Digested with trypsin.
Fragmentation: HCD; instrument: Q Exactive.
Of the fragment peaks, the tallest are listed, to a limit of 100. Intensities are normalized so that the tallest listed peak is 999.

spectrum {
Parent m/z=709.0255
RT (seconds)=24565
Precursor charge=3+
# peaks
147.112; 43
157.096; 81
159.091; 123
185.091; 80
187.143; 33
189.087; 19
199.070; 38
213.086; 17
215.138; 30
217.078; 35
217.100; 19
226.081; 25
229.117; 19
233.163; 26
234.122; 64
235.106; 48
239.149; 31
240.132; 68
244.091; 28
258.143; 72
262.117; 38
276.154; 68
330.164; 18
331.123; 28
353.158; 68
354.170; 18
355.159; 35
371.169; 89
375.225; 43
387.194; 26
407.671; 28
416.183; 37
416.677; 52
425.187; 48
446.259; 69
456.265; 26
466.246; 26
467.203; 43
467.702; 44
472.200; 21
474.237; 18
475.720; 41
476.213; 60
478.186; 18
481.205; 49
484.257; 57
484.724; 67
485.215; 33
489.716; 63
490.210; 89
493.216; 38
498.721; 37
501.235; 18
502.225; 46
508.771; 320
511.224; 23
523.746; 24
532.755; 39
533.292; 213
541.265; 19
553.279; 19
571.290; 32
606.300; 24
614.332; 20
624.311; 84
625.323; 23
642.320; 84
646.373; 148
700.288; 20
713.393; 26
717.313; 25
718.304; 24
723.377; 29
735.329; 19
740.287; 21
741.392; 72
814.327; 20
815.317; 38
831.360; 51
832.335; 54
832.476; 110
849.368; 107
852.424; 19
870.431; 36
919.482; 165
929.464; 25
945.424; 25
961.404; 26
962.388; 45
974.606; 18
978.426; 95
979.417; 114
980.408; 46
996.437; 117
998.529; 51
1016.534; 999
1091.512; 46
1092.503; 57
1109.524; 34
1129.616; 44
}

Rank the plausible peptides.
- QKDFSENFLPSWLSAVEK | very strong

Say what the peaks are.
{"y1": 147.112, "PS-CO internal": 157.096, "immonium W": 159.091, "PS internal": 185.091, "SE-CO internal": 189.087, "SE-H2O internal": 199.070, "SE internal": 217.078, "EN-H2O internal": 226.081, "VE internal": 229.117, "NF-CO internal": 234.122, "FS internal": 235.106, "b2-H2O": 239.149, "b2-NH3": 240.132, "EN internal": 244.091, "y2-H2O": 258.143, "NF internal": 262.117, "y2": 276.154, "SEN internal": 331.123, "PSW-H2O internal": 353.158, "b3-NH3": 355.159, "PSW internal": 371.169, "y3": 375.225, "b7-H2O(2+)": 416.183, "b7-NH3(2+)": 416.677, "b7(2+)": 425.187, "y4": 446.259, "b8-H2O(2+)": 489.716, "b8-NH3(2+)": 490.210, "b8(2+)": 498.721, "b4-NH3": 502.225, "y9(2+)": 508.771, "y5": 533.292, "PSWLSA internal": 642.320, "y6": 646.373, "b6-H2O": 717.313, "b6-NH3": 718.304, "b6": 735.329, "b7-H2O": 831.360, "b7-NH3": 832.335, "b7": 849.368, "y8": 919.482, "b8-H2O": 978.426, "b8-NH3": 979.417, "b8": 996.437, "y9-H2O": 998.529, "y9": 1016.534, "b9-H2O": 1091.512, "b9-NH3": 1092.503, "b9": 1109.524, "y10": 1129.616}

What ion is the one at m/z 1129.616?
The annotation at m/z 1129.616 is y10, which stands for the last 10 residues (LPSWLSAVEK), charge 1+.

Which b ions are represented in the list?
b6, b7, b8 and b9.

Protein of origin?
Uncharacterized protein (TRIADDRAFT_34448, B3SEC6, Trichoplax adhaerens), residues 120 to 137 (not unique: other genes encoding it, 2).